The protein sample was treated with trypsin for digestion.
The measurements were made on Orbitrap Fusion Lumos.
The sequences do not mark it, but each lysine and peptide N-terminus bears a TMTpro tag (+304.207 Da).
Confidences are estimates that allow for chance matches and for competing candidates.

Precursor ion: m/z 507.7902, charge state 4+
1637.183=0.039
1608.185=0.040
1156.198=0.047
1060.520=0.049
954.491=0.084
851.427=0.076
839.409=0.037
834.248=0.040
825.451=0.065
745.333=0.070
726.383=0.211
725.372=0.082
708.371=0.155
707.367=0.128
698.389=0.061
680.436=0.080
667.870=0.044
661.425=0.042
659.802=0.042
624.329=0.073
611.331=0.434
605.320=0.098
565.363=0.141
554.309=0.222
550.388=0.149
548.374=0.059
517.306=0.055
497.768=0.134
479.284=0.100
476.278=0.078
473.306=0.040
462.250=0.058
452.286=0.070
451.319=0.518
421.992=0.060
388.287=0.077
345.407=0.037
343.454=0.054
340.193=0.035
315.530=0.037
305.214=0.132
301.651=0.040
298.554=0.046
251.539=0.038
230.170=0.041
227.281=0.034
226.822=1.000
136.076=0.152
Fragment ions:
305.21  cleaved tag
451.32  y1
452.29  b1
462.25  b5^2
497.77  b6^2
554.31  b7^2
565.36  y2
611.33  b8^2
667.87  b9^2
Best hit: FGREEALNLENK
Confidence in the match: very high, 99%
Mods: only the fixed ones | Elemental formula: C77[13C]14H148N20[15N]4O27 | Calculated mass: 2027.1297 Da | Cleavages seen: 8 of 11 | Residues the ladder does not order: G2-E5